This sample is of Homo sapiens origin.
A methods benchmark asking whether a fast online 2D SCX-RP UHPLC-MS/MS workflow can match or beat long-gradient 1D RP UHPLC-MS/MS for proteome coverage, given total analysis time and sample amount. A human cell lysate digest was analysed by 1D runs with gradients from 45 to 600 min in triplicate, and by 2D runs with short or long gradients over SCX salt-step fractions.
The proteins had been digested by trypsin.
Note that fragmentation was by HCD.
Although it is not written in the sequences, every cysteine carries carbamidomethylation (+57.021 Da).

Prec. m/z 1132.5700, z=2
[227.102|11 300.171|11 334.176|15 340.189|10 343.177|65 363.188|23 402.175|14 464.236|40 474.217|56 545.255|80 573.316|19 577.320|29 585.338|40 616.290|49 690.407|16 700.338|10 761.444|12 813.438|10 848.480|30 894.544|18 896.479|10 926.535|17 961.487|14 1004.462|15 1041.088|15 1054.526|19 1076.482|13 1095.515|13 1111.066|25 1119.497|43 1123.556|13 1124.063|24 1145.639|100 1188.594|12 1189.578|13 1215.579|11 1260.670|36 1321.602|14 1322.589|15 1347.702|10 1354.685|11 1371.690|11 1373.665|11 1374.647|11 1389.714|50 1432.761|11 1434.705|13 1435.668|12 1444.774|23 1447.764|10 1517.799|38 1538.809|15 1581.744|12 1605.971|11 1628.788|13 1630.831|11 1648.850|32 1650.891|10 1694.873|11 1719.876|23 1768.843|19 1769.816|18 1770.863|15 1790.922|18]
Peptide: [Carbamyl]-LWMAAMKEDPTVSALLTSEK
Match probability: 99%
Calculated mass: 2263.1228 Da | Mass error: +1.2 ppm | Intensity explained: 60% | Bonds covered: 15 of 19 | Taxon: Homo sapiens
Peaks accounted for: 1145.639 is y11 | 545.255 is b4 | 343.177 is b2 | 474.217 is b3 | 1389.714 is y13 | 616.290 is b5 | 1119.497 is b9 | 464.236 is y4 | 1517.799 is y14 | 1260.670 is y12 | 1648.850 is y15 | 848.480 is y8 | 577.320 is y5 | 1124.063 is precursor-NH3++ | 363.188 is y3 | 1719.876 is y16 | 1054.526 is y19++ | 1790.922 is y17 | 690.407 is y6 | 1004.462 is b8 | 961.487 is y18++ | 1123.556 is precursor-H2O++ | 761.444 is y7 | 1371.690 is y13-H2O | 1630.831 is y15-H2O